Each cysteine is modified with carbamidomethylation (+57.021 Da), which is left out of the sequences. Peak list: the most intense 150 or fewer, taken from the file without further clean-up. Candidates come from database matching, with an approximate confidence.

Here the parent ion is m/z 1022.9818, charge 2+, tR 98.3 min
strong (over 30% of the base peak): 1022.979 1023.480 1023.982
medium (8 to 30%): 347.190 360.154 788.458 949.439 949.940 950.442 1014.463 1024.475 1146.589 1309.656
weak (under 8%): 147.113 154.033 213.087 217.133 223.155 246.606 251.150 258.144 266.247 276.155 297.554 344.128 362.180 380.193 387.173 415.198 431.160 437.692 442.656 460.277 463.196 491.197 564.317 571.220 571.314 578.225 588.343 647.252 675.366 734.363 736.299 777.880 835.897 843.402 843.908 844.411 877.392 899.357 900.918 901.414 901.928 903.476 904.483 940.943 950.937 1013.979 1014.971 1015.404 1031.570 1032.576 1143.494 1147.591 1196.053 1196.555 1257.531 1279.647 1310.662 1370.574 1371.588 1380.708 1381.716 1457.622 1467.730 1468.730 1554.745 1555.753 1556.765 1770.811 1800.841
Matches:
  FPDMSSAYDKDLSQLAEK (confidence 99%)
Elemental formula: C89H137N21O32S | Theoretical neutral mass: 2043.9459 Da | Matched intensity: 90% | Cleavages seen: 17 of 17 | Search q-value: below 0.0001 | Species: Bacillus atrophaeus | Precursor neutral mass: 2043.949 Da | Residues the ladder does not order: none
Identified fragments:
ion	m/z
y1 +K	147.113
y2 +E	276.155
y3 +A	347.190
y4 +L	460.277
y5 +Q	588.343
y6 +S	675.366
y7 +L	788.458
y8 +D	903.476
y9 +K	1031.570
y10 +D	1146.589
y11 +Y	1309.656
y12 +A	1380.708
y13 +S	1467.730
y13++	734.363
y14 +S	1554.745
y14++	777.880
y15++ +M	843.402
y16 +D	1800.841
y16++	900.918
y17++ +P	949.439
b3 +FPD	360.154
b4 +M	491.197
b5 +S	578.225
b7 +SA	736.299
b8 +Y	899.357
b11 +DKD	1257.531
b12 +L	1370.574
b13 +S	1457.622
y2-H2O	258.144
y5-NH3	571.314
y17-NH3++	940.943
b6-H2O	647.252
a2	217.133
parent-H2O++	1013.979
parent-NH3++	1014.463
parent++	1022.979
internal-PD	213.087
internal-PDM	344.128
internal-PDMS	431.160
y15++ 13C	843.908
y15++ 13C2	844.411
y16++ 13C	901.414
y8 13C	904.483
y17++ 13C	949.940
y17++ 13C2	950.442
y17++ 13C3	950.937
parent-NH3++ 13C	1014.971
parent++ 13C	1023.480
parent++ 13C2	1023.982
parent++ 13C3	1024.475
y9 13C	1032.576
y10 13C	1147.591
y11 13C	1310.662
b12 13C	1371.588
y12 13C	1381.716
y13 13C	1468.730
y14 13C	1555.753
y14 13C2	1556.765

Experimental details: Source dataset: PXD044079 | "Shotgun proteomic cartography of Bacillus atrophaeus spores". The specimen is from Bacillus atrophaeus ATCC 9372. Conditions of this sample: strain: ATCC 9372; material: spores; extract: SDS-PAGE single band, trypsin digest. The protease used was trypsin. The mass spectrometer was Q Exactive HF.